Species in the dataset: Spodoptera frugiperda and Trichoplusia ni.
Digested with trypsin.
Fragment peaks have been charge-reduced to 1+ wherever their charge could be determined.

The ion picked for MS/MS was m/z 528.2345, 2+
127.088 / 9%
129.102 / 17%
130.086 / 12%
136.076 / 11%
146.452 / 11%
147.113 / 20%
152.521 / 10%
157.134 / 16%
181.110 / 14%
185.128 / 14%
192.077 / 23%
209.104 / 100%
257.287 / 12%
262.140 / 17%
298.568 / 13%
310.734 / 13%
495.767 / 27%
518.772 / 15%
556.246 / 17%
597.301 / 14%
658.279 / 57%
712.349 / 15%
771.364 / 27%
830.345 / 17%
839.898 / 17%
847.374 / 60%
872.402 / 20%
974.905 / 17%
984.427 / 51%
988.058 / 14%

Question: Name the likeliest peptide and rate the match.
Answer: AHQYYMDK
Est. probability: 99%

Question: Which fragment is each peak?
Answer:
129.102  y(1)-18
130.086  y(1)-17
136.076  immonium Y
147.113  y(1)
181.110  a(2)
209.104  b(2)
262.140  y(2)
556.246  y(4)
830.345  y(6)-17
847.374  y(6)
984.427  y(7)

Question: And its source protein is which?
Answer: NADH dehydrogenase [ubiquinone] 1 alpha subcomplex subunit 9, mitochondrial (LOC113508214, A0A7E5X3L0, Trichoplusia ni), residues 377 to 384.